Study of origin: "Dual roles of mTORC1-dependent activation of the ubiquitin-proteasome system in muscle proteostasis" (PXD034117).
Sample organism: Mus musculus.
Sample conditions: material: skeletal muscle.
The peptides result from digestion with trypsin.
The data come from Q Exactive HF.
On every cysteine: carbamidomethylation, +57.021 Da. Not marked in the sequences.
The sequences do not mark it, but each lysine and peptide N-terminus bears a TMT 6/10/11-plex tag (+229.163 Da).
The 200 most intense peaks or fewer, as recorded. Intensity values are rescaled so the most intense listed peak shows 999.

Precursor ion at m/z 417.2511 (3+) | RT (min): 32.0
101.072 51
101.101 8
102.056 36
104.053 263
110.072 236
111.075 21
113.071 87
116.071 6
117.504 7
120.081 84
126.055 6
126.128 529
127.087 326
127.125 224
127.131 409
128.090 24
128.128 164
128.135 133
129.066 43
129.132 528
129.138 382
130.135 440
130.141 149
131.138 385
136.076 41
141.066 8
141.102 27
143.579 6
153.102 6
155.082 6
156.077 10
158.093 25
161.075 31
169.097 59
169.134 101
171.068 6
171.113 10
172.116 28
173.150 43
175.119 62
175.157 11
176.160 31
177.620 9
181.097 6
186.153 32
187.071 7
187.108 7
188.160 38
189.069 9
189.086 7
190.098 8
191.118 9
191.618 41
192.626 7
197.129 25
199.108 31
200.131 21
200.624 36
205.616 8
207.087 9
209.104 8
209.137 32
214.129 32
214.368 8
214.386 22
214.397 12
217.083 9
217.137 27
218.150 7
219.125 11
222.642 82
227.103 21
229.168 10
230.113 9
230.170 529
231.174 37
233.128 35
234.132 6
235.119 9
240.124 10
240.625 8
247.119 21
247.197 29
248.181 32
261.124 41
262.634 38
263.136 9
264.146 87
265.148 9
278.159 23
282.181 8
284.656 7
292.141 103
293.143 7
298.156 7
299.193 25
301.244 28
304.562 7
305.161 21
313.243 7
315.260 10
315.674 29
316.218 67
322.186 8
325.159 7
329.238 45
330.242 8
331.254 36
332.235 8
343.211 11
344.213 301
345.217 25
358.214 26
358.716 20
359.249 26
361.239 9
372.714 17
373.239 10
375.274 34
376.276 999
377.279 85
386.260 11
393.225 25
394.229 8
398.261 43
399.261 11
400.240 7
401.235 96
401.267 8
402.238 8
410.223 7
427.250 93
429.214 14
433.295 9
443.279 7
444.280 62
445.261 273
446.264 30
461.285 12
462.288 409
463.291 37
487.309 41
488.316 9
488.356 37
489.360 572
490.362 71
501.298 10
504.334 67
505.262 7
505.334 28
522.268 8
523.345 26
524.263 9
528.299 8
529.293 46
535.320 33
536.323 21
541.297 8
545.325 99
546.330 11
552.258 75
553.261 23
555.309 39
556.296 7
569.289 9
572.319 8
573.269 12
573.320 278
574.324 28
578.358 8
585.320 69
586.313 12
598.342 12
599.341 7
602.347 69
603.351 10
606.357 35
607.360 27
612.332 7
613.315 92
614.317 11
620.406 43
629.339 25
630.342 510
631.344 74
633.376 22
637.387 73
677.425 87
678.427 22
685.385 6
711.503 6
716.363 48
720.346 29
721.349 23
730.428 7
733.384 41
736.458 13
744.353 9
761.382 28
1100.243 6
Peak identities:
Imm-Q 101.07
Imm-M 104.05
reporter ion 126.13
reporter ion 127.13
reporter ion 127.13
reporter ion 128.13
reporter ion 128.14
reporter ion 129.13
reporter ion 129.14
reporter ion 130.14
reporter ion 130.14
reporter ion 131.14
int GM-CO 161.08
int GM 189.07
int TQ 230.11
whole tag 230.17
whole tag isotope 231.17
a(1) 316.22
b(1) 344.21
b(1) isotope 345.22
y(1)-NH3 359.25
y(1) 376.28
y(1) isotope 377.28
b(2)-H2O 427.25
b(2) 445.26
b(2) isotope 446.26
y(2) 489.36
y(2) isotope 490.36
a(3) 545.33
a(3) isotope 546.33
b(3)-H2O 555.31
b(3)-NH3 556.30
b(3) 573.32
b(3) isotope 574.32
a(4) 602.35
a(4) isotope 603.35
b(4)-H2O 612.33
b(4)-NH3 613.32
b(4)-NH3 isotope 614.32
y(3) 620.41
b(4) 630.34
b(4) isotope 631.34
y(4) 677.43
y(4) isotope 678.43
a(5) 733.38
b(5)-NH3 744.35
b(5) 761.38
Interpretation: NTQGMLK 0.99
Modified residues: only the fixed ones; Monoisotopic mass: 1248.7266 Da; Share of listed intensity explained: 65%; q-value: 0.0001; Species: Mus musculus; Precursor neutral mass: 1248.731 Da